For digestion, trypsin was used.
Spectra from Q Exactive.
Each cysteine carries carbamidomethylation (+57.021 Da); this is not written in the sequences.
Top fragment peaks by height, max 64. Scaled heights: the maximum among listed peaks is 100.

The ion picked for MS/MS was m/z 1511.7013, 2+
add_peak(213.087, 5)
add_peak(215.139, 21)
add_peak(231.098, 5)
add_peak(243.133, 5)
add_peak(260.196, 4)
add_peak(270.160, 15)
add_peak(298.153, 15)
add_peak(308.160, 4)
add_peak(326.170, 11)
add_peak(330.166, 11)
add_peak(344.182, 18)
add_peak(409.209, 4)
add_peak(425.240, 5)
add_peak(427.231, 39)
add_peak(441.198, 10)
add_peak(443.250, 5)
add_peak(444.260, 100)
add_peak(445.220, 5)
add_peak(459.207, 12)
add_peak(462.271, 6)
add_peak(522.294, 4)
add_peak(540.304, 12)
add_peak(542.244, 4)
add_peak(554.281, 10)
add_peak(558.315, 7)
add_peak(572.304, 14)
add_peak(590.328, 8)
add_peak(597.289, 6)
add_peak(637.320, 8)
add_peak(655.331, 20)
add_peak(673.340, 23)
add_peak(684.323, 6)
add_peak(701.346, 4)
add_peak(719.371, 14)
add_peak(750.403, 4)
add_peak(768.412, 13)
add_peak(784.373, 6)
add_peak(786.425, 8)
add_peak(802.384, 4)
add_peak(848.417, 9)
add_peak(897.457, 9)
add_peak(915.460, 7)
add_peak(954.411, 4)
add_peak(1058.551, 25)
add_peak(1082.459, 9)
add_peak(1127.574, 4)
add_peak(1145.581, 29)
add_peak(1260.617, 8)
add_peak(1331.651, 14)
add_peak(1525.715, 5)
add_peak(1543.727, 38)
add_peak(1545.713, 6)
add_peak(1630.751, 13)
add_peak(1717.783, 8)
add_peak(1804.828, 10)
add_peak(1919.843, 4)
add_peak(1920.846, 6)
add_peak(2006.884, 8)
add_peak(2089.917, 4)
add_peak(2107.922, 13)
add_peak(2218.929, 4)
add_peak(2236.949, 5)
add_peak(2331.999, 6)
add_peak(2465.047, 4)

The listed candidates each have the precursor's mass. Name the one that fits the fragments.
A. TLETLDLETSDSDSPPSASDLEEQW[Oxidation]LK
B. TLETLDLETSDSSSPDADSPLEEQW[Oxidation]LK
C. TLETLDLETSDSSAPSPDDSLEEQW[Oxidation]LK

The answer is B. The number of matched b and y ions is 18 for A, 24 for B and 19 for C.

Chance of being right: 90%
Fragment matches:
213.087,PD internal
215.139,b2
231.098,ET internal
243.133,LE internal
260.196,y2
326.170,b3-H2O
330.166,TLD internal
344.182,b3
443.250,TLDL internal
444.260,y3-H2O
459.207,ETLD internal
462.271,y3
540.304,b5-H2O
558.315,b5
590.328,y4
597.289,PLEEQ internal
655.331,b6-H2O
673.340,b6
719.371,y5
768.412,b7-H2O
786.425,b7
848.417,y6
897.457,b8-H2O
915.460,b8
1058.551,y8
1127.574,y9-H2O
1145.581,y9
1260.617,y10
1331.651,y11
1525.715,y13-H2O
1543.727,y13
1630.751,y14
1717.783,y15
1804.828,y16
1919.843,y17
1920.846,y17 iso1
2006.884,y18
2089.917,y19-H2O
2107.922,y19
2218.929,y20-H2O
2236.949,y20
2465.047,y22